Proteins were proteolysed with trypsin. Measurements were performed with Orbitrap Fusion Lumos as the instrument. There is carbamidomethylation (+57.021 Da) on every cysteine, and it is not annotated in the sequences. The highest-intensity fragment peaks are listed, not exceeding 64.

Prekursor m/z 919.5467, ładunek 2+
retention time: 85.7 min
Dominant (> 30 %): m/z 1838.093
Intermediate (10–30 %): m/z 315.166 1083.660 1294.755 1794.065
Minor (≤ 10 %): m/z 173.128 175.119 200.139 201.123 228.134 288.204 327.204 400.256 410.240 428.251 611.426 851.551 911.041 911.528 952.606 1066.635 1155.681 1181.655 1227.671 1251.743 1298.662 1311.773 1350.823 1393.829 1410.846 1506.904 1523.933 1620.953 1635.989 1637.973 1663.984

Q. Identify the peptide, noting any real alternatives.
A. TVNLVLDNTTRPLILR - 99%

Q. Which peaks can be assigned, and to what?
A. precursor at 1838.093, y9 at 1083.660, y11-NH3 at 1294.755, b3 at 315.166, y5 at 611.426, y10-NH3 at 1181.655, y1 at 175.119, y9-NH3 at 1066.635, y12-NH3 at 1393.829, a2 at 173.128, a15 at 1635.989, b4 at 428.251, b2 at 201.123, y14-NH3 at 1620.953, y14 at 1637.973, b15 at 1663.984, internal-NL at 228.134, precursor-NH3++ at 911.041, internal-NL-CO at 200.139, internal-VNL at 327.204, y12 at 1410.846, y11 at 1311.773, y7-NH3 at 851.551, a4 at 400.256, y13 at 1523.933, b11 at 1227.671, b4-H2O at 410.240, y2 at 288.204, y13-NH3 at 1506.904

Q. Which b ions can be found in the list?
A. b2, b3, b4, b11 and b15.